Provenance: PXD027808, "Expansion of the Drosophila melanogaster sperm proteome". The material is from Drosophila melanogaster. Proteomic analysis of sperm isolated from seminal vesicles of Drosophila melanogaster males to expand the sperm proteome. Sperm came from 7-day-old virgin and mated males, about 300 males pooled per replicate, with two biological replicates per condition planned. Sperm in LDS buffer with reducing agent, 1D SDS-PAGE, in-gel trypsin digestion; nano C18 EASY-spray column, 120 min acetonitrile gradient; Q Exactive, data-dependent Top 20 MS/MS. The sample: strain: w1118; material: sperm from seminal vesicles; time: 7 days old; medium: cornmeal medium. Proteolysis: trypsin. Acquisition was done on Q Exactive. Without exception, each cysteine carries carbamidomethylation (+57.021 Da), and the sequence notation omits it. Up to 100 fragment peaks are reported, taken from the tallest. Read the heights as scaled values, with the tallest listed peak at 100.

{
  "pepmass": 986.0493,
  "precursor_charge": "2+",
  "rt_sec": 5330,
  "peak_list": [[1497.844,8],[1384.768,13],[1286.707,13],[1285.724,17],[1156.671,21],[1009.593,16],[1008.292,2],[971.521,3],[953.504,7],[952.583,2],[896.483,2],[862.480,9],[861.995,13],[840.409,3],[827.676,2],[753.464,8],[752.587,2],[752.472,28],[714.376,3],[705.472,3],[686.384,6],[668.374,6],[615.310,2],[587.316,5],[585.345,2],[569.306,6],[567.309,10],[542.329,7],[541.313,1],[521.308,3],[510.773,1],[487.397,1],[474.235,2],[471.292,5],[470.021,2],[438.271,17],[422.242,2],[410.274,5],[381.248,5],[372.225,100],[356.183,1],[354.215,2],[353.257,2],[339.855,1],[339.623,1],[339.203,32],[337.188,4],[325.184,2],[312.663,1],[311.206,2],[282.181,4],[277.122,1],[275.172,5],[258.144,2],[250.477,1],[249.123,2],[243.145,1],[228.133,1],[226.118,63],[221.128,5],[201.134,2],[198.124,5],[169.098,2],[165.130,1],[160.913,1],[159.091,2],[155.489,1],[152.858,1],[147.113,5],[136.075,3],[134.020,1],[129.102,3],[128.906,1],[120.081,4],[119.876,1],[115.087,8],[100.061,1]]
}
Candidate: TFPQLVEFGSIPIAVPQK
Reliability: 99%
Runners-up: none
Mods: none
Mass error: -1.9 ppm
Matched intensity: 74%
Protein: Uncharacterized protein, isoform B (Dmel\CG15824, Q9VPV1)
Order taken from the database: T1-F2, P3-Q4, S10-I11, P12-I13
Identified fragments:
  120.081 imm F
  129.102 y1-H2O
  147.113 y1
  198.124 int PQ-CO
  221.128 a2
  226.118 int PQ
  249.123 b2
  258.144 y2-NH3
  275.172 y2
  282.181 int PIA
  339.203 int PQL
  354.215 y3-H2O
  372.225 y3
  381.248 int PIAV
  438.271 int PQLV
  471.292 y4
  474.235 b4
  542.329 y5
  569.306 b5-H2O
  587.316 b5
  668.374 b6-H2O
  686.384 b6
  752.472 y7
  861.995 y16 2+
  952.583 y9
  1009.593 y10
  1156.671 y11
  1285.724 y12
  1384.768 y13